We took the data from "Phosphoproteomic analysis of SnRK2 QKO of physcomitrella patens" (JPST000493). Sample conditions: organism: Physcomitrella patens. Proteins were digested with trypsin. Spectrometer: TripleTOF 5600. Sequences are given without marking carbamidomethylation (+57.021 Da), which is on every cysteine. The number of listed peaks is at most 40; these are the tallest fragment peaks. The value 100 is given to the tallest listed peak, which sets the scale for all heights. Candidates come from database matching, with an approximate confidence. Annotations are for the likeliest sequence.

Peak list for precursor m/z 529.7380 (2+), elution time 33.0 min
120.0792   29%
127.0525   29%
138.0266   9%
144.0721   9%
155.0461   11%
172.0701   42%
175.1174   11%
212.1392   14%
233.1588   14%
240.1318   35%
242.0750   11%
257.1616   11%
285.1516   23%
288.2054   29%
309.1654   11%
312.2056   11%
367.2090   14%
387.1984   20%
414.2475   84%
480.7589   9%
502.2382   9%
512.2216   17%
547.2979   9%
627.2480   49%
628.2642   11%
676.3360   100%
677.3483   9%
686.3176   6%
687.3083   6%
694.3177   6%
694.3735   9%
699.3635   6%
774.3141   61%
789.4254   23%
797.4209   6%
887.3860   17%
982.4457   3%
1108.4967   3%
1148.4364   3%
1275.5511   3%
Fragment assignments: 175.12 y(1), 288.21 y(2), 512.22 y(4), 627.25 y(5), 774.31 y(6), 887.39 y(7), 172.07 b(2), 285.15 b(3), 414.25 y(4)-H3PO4, 676.34 y(6)-H3PO4, 789.43 y(7)-H3PO4, 155.05 b(2)-NH3, 257.16 a(3), 120.08 imm(F)
Possible identities:
#1 GNLFDGS(ph)IR, 99%
Mods: phosphorylation on S7; Elemental formula: C42H68N13O17P; Theoretical neutral mass: 1057.4594 Da; Precursor mass error: +2.0 ppm; Measured neutral mass: 1057.461 Da; Order not fixed by the main ion series: G1-N2, G6-S7